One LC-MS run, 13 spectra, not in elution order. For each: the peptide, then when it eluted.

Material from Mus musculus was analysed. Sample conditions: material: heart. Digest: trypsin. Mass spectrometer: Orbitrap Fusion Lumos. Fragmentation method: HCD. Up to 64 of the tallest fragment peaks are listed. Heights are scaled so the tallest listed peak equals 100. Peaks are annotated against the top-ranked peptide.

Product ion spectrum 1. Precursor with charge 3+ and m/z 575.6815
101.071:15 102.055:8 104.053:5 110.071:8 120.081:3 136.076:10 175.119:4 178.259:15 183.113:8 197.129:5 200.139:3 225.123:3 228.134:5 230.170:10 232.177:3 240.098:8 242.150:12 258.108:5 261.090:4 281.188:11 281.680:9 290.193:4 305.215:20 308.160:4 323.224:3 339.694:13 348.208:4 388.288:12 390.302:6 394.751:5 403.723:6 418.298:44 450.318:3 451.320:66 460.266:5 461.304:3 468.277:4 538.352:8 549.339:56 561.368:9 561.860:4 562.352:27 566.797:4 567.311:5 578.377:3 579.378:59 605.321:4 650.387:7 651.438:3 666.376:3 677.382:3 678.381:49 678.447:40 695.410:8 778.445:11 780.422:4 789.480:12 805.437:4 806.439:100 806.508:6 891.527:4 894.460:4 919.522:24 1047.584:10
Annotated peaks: 451.320 (y1 +K(tmtpro)); 579.378 (y2 +Q); 290.193 (y2++); 678.447 (y3 +V); 806.508 (y4 +Q); 418.298 (b1 +(tmtpro)-L); 549.339 (b2 +M); 678.381 (b3 +E); 806.439 (b4 +Q); 919.522 (b5 +L); 1047.584 (b6 +Q); 561.368 (y2-H2O); 562.352 (y2-NH3); 281.680 (y2-NH3++); 789.480 (y4-NH3); 390.302 (a1); 650.387 (a3); 778.445 (a4); 891.527 (a5); 200.139 (QV-CO internal); 228.134 (QV internal); 240.098 (EQ-H2O internal); 242.150 (QL internal); 258.108 (EQ internal); 261.090 (ME internal); 101.071 (imm(Q)); 102.055 (imm(E)); 104.053 (imm(M)); 305.215 (intact tag)
Candidate: (tmtpro)-LMEQLQVQK(tmtpro), probability 99%
tR = 64.9 min

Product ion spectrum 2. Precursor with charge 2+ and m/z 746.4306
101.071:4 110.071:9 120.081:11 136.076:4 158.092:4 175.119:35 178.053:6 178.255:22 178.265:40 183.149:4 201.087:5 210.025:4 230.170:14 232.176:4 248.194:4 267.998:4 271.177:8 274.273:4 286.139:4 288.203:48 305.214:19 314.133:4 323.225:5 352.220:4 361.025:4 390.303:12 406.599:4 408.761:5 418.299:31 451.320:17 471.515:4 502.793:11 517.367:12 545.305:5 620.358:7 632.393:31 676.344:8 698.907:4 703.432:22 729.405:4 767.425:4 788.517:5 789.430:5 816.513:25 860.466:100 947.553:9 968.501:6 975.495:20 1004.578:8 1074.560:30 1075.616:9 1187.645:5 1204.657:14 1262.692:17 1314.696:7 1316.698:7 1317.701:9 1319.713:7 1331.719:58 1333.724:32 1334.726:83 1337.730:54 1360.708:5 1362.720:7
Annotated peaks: 175.119 (y1 +R); 288.203 (y2 +I); 545.305 (y5 +GAE); 676.344 (y6 +M); 789.430 (y7 +L); 860.466 (y8 +A); 975.495 (y9 +D); 1074.560 (y10 +V); 418.299 (b1 +(tmtpro)-L); 517.367 (b2 +V); 632.393 (b3 +D); 703.432 (b4 +A); 816.513 (b5 +L); 947.553 (b6 +M); 1004.578 (b7 +G); 1075.616 (b8 +A); 1204.657 (b9 +E); 158.092 (y1-NH3); 271.177 (y2-NH3); 390.303 (a1); 788.517 (a5); 201.087 (AE internal); 286.139 (VDA internal); 305.214 (intact tag)
Candidate: (tmtpro)-LVDALMGAEIR, probability 99%
tR = 90.8 min

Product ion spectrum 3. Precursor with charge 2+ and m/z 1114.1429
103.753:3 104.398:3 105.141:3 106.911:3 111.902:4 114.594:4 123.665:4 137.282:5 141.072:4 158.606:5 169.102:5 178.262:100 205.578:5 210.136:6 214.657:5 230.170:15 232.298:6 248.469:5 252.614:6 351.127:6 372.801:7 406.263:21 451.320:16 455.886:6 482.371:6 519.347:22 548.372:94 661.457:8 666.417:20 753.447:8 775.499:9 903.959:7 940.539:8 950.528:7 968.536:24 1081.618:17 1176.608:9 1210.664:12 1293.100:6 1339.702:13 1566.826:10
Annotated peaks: 451.320 (y1 +K(tmtpro)); 548.372 (y2 +P); 661.457 (y3 +L); 775.499 (y4 +N); 406.263 (b1 +(tmtpro)-T); 519.347 (b2 +L); 666.417 (b3 +F); 753.447 (b4 +S); 968.536 (b6 +SQ); 1081.618 (b7 +I); 1210.664 (b8 +E); 1339.702 (b9 +E); 1566.826 (b11 +LN); 950.528 (b6-H2O); 940.539 (a6)
Candidate: (tmtpro)-TLFSSQIEELNLPK(tmtpro), probability 99%
tR = 91.4 min

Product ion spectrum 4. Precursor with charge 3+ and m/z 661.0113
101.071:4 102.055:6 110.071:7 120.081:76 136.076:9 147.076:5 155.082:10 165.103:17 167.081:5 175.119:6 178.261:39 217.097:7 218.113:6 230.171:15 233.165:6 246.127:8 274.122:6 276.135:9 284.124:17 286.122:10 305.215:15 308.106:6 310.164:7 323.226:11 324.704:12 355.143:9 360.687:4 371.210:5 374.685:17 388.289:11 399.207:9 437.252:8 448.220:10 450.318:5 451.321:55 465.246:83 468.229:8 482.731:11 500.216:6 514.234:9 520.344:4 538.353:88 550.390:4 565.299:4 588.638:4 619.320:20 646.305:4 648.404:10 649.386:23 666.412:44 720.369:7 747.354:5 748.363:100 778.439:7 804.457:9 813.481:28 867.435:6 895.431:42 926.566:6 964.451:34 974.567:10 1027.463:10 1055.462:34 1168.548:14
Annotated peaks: 451.321 (y1 +K(tmtpro)); 538.353 (y2 +S); 666.412 (y3 +Q); 813.481 (y4 +F); 926.566 (y5 +L); 465.246 (b1 +(tmtpro)-C(cam)); 619.320 (b3 +PG); 748.363 (b4 +E); 895.431 (b5 +F); 1055.462 (b6 +C(cam)); 1168.548 (b7 +L); 520.344 (y2-H2O); 648.404 (y3-H2O); 649.386 (y3-NH3); 324.704 (y3-H2O++); 437.252 (a1); 720.369 (a4); 867.435 (a5); 1027.463 (a6); 155.082 (PG internal); 246.127 (C(cam)L-CO internal); 274.122 (C(cam)L internal); 276.135 (FQ internal); 284.124 (PGE internal); 308.106 (FC(cam) internal); 101.071 (imm(Q)); 102.055 (imm(E)); 120.081 (imm(F)); 305.215 (intact tag)
Candidate: (tmtpro)-C(cam)PGEFC(cam)LFQSK(tmtpro), probability 99%
tR = 72.7 min

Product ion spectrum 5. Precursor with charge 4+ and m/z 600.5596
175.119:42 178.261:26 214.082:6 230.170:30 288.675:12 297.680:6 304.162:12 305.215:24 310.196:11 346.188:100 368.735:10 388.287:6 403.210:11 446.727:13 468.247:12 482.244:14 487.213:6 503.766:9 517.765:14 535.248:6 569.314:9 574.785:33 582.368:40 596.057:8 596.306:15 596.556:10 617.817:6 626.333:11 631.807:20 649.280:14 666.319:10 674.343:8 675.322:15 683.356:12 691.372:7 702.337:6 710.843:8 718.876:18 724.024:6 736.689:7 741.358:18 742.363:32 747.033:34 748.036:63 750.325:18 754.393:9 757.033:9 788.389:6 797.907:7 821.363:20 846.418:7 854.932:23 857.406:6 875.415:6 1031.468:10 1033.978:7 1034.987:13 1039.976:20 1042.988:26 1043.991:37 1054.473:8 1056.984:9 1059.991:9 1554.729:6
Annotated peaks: 175.119 (y1 +R); 304.162 (y2 +E); 368.735 (y3++ +K(tmtpro)); 569.314 (y7++); 626.333 (y8++ +N); 683.356 (y9++ +N); 718.876 (y10++ +A); 754.393 (y11++ +A); 797.907 (y12++ +S); 854.932 (y13++ +N); 288.675 (b2++ +(tmtpro)-RD); 691.372 (b3 +D); 346.188 (b3++); 403.210 (b4++ +N); 446.727 (b5++ +S); 482.244 (b6++ +A); 517.765 (b7++ +A); 574.785 (b8++ +N); 631.807 (b9++ +N); 675.322 (b10++ +S); 710.843 (b11++ +A); 617.817 (y8-NH3++); 846.418 (y13-NH3++); 674.343 (b3-NH3); 788.389 (b4-NH3); 875.415 (b5-NH3); 666.319 (b10-H2O++); 596.057 (precursor-H2O++++); 596.306 (precursor-NH3++++); 305.215 (intact tag); 596.556 (precursor-NH3++++ iso1)
Candidate: (tmtpro)-RDDNSAANNSANEK(tmtpro)ER, probability 99%
tR = 9.6 min

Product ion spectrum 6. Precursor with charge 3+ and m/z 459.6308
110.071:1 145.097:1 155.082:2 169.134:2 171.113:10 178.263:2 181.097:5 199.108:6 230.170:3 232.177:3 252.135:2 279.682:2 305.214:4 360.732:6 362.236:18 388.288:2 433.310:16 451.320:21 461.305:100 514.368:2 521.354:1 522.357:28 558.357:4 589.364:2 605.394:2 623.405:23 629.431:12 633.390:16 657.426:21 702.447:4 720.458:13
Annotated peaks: 451.320 (y1 +K(tmtpro)); 522.357 (y2 +A); 623.405 (y3 +T); 720.458 (y4 +P); 360.732 (y4++); 362.236 (b1 +(tmtpro)-G); 461.305 (b2 +V); 558.357 (b3 +P); 657.426 (b4 +V); 605.394 (y3-H2O); 702.447 (y4-H2O); 433.310 (a2); 629.431 (a4); 171.113 (PT-CO internal); 181.097 (PT-H2O internal); 199.108 (PT internal); 305.214 (intact tag)
Candidate: (tmtpro)-GVPVPTAK(tmtpro), probability 99%
tR = 43.1 min

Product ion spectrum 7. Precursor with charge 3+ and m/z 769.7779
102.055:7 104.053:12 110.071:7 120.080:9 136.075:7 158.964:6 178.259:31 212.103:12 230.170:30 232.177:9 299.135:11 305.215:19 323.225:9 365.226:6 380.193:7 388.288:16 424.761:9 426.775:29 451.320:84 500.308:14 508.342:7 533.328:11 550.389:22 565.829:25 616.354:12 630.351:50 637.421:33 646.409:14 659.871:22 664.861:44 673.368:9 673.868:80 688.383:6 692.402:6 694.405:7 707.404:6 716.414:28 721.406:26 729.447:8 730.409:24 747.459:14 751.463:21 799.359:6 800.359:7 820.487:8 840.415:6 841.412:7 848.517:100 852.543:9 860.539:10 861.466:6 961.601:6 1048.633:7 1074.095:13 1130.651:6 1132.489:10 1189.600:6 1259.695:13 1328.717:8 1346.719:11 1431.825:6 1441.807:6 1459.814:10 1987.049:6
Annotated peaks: 451.320 (y1 +K(tmtpro)); 550.389 (y2 +V); 637.421 (y3 +S); 751.463 (y4 +N); 848.517 (y5 +P); 424.761 (y5++); 961.601 (y6 +L); 1048.633 (y7 +S); 852.543 (b2 +(tmtpro)-K(tmtpro)D); 426.775 (b2++); 500.308 (b3++ +F); 1130.651 (b4 +M); 565.829 (b4++); 1259.695 (b5 +E); 630.351 (b5++); 1346.719 (b6 +S); 673.868 (b6++); 1459.814 (b7 +L); 730.409 (b7++); 1328.717 (b6-H2O); 664.861 (b6-H2O++); 1441.807 (b7-H2O); 721.406 (b7-H2O++); 1431.825 (a7); 212.103 (PN internal); 299.135 (PNS internal); 102.055 (imm(E)); 104.053 (imm(M)); 120.080 (imm(F)); 305.215 (intact tag)
Candidate: (tmtpro)-K(tmtpro)DFMESLPNSVK(tmtpro), probability 99%
tR = 65.1 min

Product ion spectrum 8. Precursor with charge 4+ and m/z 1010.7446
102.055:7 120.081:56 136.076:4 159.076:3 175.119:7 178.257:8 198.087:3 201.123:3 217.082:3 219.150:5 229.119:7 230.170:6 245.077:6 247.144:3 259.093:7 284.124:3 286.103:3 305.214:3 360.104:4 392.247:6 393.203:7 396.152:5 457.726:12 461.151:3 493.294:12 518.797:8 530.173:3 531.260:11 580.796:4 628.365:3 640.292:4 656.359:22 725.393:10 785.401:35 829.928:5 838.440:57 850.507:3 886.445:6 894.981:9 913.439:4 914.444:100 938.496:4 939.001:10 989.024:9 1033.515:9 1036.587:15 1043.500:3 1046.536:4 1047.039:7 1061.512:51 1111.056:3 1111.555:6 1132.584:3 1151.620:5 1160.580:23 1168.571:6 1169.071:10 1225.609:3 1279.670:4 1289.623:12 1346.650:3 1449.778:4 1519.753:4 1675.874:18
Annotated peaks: 175.119 (y1 +R); 850.507 (y4 +NK(tmtpro)E); 1036.587 (y5 +W); 518.797 (y5++); 1151.620 (y6 +D); 1279.670 (y7 +Q); 1449.778 (y9 +GL); 725.393 (y9++); 1675.874 (y11 +PE); 838.440 (y11++); 894.981 (y12++ +L); 938.496 (y13++ +S); 989.024 (y14++ +T); 1046.536 (y15++ +D); 1111.056 (y16++ +E); 1168.571 (y17++ +D); 392.247 (b1 +(tmtpro)-S); 493.294 (b2 +T); 656.359 (b3 +Y); 785.401 (b4 +E); 914.444 (b5 +E); 1061.512 (b6 +F); 1160.580 (b7 +V); 1289.623 (b8 +E); 1346.650 (b9 +G); 829.928 (y11-NH3++); 1043.500 (b6-H2O); 628.365 (a3); 886.445 (a5); 1033.515 (a6); 1132.584 (a7); 159.076 (GT internal); 201.123 (SL internal); 217.082 (DT internal); 219.150 (FV-CO internal); 229.119 (VE internal); 245.077 (DE internal); 247.144 (FV internal); 259.093 (EE internal); 284.124 (PEG internal); 360.104 (DED internal); 461.151 (DEDT internal); 640.292 (PEGLQD internal); 102.055 (imm(E)); 120.081 (imm(F)); 136.076 (imm(Y)); 305.214 (intact tag); 1047.039 (y15++ iso1); 1111.555 (y16++ iso1); 1169.071 (y17++ iso1)
Candidate: (tmtpro)-STYEEFVEGTGSLDEDTSLPEGLQDWNK(tmtpro)ER, probability 99%
tR = 87.0 min

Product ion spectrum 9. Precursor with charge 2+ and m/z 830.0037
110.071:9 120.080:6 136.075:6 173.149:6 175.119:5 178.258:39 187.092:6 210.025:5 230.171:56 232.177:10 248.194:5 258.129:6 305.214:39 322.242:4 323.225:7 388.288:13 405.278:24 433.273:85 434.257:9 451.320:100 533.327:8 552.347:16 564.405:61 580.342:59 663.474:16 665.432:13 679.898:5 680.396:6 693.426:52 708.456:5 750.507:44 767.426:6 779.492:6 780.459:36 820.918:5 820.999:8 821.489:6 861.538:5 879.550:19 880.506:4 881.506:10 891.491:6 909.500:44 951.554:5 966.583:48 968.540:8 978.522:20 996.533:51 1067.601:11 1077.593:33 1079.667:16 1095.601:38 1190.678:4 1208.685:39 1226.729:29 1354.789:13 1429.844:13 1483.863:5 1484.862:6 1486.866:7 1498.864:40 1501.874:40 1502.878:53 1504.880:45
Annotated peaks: 451.320 (y1 +K(tmtpro)); 564.405 (y2 +L); 663.474 (y3 +V); 750.507 (y4 +S); 879.550 (y5 +E); 966.583 (y6 +S); 1079.667 (y7 +L); 1226.729 (y8 +F); 433.273 (b1 +(tmtpro)-Q); 580.342 (b2 +F); 693.426 (b3 +L); 780.459 (b4 +S); 909.500 (b5 +E); 996.533 (b6 +S); 1095.601 (b7 +V); 1208.685 (b8 +L); 861.538 (y5-H2O); 891.491 (b5-H2O); 978.522 (b6-H2O); 1077.593 (b7-H2O); 1190.678 (b8-H2O); 405.278 (a1); 552.347 (a2); 665.432 (a3); 881.506 (a5); 968.540 (a6); 1067.601 (a7); 820.999 (precursor-H2O++); 821.489 (precursor-NH3++); 120.080 (imm(F)); 305.214 (intact tag)
Candidate: (tmtpro)-QFLSESVLK(tmtpro), probability 99%
tR = 70.2 min

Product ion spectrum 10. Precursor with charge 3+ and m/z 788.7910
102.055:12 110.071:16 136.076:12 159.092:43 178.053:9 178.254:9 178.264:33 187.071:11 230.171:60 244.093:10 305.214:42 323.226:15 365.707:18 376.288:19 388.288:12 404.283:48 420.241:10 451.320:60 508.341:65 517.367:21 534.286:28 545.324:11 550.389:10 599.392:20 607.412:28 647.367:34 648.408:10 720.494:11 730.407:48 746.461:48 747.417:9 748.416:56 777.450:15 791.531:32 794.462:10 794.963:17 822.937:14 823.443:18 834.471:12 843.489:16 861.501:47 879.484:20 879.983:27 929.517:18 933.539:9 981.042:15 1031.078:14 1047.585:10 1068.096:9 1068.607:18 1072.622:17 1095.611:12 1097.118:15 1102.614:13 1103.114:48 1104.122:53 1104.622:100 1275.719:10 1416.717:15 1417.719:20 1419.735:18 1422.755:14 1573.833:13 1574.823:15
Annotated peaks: 451.320 (y1 +K(tmtpro)); 508.341 (y2 +G); 607.412 (y3 +V); 720.494 (y4 +L); 791.531 (y5 +A); 1275.719 (y10); 794.462 (y13++ +GVR); 981.042 (y16++ +LME); 404.283 (b1 +(tmtpro)-V); 517.367 (b2 +L); 648.408 (b3 +M); 777.450 (b4 +E); 834.471 (b5 +G); 933.539 (b6 +V); 545.324 (b7++ +R); 1573.833 (b12); 822.937 (b13++ +A); 879.484 (b14++ +L); 1072.622 (b7-NH3); 376.288 (a1); 102.055 (imm(E)); 305.214 (intact tag); 794.963 (y13++ iso1); 823.443 (b13++ iso1); 879.983 (b14++ iso1); 1574.823 (b12 iso1)
Candidate: (tmtpro)-VLMEGVRPSNADALVGK(tmtpro), probability 99%
tR = 65.6 min

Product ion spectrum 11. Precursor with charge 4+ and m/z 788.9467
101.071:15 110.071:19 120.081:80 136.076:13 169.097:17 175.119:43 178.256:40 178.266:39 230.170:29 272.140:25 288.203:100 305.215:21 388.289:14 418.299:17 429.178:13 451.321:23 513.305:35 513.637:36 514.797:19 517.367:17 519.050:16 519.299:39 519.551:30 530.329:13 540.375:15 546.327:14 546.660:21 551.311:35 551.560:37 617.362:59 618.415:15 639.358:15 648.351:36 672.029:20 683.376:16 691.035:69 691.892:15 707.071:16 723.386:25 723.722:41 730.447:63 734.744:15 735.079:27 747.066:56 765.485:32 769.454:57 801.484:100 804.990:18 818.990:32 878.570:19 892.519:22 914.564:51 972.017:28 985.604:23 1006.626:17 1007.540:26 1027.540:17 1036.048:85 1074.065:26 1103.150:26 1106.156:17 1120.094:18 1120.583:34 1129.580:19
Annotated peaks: 175.119 (y1 +R); 530.329 (y4 +LIE); 617.362 (y5 +S); 730.447 (y6 +L); 801.484 (y7 +A); 914.564 (y8 +L); 985.604 (y9 +A); 1074.065 (y19++); 418.299 (b1 +(tmtpro)-L); 517.367 (b2 +V); 618.415 (b3 +T); 765.485 (b4 +F); 878.570 (b5 +L); 1006.626 (b6 +Q); 972.017 (b13++); 648.351 (b13+++); 1007.540 (b14++ +A); 672.029 (b14+++); 1036.048 (b15++ +G); 691.035 (b15+++); 723.386 (b16+++ +P); 1120.094 (b17++ +A); 747.066 (b17+++); 513.305 (y4-NH3); 1129.580 (y20-NH3++); 691.892 (b9-NH3++); 769.454 (b10-H2O++); 1027.540 (b15-NH3++); 169.097 (PA internal); 101.071 (imm(Q)); 110.071 (imm(H)); 120.081 (imm(F)); 305.215 (intact tag); 723.722 (b16+++ iso1)
Candidate: (tmtpro)-LVTFLQHQQREEEAGPALALSLIER, probability 90%
tR = 101.4 min

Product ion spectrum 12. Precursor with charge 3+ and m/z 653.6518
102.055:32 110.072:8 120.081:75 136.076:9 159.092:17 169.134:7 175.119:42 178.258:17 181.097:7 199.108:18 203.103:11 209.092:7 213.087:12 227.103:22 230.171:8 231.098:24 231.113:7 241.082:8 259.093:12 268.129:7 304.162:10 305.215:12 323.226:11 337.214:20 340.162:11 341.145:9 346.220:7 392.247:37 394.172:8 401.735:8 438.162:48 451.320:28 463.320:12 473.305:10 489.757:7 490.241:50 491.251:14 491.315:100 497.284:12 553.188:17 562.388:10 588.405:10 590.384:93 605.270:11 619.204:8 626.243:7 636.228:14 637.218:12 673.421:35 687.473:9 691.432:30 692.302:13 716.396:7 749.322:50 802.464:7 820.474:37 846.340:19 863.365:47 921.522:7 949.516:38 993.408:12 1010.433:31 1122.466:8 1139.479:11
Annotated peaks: 175.119 (y1 +R); 304.162 (y2 +E); 490.241 (y3 +W); 605.270 (y4 +D); 692.302 (y5 +S); 749.322 (y6 +G); 863.365 (y7 +N); 1010.433 (y8 +F); 1139.479 (y9 +E); 392.247 (b1 +(tmtpro)-S); 491.315 (b2 +V); 590.384 (b3 +V); 691.432 (b4 +T); 820.474 (b5 +E); 949.516 (b6 +E); 846.340 (y7-NH3); 993.408 (y8-NH3); 626.243 (y10-NH3++); 473.305 (b2-H2O); 673.421 (b4-H2O); 802.464 (b5-H2O); 463.320 (a2); 562.388 (a3); 921.522 (a6); 203.103 (TE-CO internal); 213.087 (TE-H2O internal); 231.098 (TE internal); 241.082 (EE-H2O internal); 259.093 (EE internal); 102.055 (imm(E)); 120.081 (imm(F)); 159.092 (imm(W)); 305.215 (intact tag)
Candidate: (tmtpro)-SVVTEEFNGSDWER, probability 99%
tR = 59.8 min

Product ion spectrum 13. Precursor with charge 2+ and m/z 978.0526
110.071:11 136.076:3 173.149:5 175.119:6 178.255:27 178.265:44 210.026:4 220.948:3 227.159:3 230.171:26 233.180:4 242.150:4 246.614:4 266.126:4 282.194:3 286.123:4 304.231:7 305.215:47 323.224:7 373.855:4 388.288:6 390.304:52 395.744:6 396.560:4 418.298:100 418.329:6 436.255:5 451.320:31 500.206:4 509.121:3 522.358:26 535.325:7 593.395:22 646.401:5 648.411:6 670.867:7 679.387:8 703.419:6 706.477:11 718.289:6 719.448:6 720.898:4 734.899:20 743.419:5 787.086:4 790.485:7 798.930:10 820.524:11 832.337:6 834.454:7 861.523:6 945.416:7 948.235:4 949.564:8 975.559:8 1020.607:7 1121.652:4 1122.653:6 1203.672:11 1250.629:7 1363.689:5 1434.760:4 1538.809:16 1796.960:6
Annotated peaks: 451.320 (y1 +K(tmtpro)); 522.358 (y2 +A); 593.395 (y3 +A); 706.477 (y4 +L); 820.524 (y5 +N); 949.564 (y6 +E); 1020.607 (y7 +A); 1121.652 (y8 +T); 418.298 (b1 +(tmtpro)-L); 703.419 (b4 +PMG); 834.454 (b5 +M); 390.304 (a1); 286.123 (PMG internal); 305.215 (intact tag); 1122.653 (y8 iso1)
Candidate: (tmtpro)-LPMGMTAENLAAK(tmtpro), probability 99%
tR = 73.0 min